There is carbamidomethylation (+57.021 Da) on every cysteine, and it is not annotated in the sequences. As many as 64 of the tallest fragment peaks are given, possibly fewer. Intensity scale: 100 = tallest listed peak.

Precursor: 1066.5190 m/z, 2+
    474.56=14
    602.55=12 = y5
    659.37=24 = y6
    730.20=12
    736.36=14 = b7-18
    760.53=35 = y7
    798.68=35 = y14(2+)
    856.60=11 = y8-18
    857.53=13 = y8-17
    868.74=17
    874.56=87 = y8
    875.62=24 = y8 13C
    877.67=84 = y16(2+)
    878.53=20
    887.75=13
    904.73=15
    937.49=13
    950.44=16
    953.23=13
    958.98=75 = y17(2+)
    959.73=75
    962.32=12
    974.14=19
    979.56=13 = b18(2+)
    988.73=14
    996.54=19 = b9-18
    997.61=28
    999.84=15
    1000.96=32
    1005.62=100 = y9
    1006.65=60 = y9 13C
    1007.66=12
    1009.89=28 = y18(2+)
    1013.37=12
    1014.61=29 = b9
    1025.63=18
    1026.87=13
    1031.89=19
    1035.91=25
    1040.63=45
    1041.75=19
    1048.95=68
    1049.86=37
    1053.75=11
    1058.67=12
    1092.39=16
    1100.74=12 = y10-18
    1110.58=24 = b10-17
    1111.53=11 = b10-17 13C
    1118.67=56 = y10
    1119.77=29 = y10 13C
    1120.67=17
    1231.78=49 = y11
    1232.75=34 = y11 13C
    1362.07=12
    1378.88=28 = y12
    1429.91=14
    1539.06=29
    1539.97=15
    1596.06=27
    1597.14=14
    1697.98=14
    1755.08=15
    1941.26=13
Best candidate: NTYGTGCFLLMNTGKEAVR
Confidence in the match: very strong
Modifications: only the fixed ones
Elemental formula: C91H146N26O29S2
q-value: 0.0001
Measured neutral mass: 2131.023 Da
Order not shown by the fragments: G4-T5, G6-C7, K15-V18

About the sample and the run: Protease used: trypsin. Fragmentation was carried out by CID, with LTQ Orbitrap Elite as the instrument. Low-resolution MS/MS; allow 0.5 m/z on fragment masses.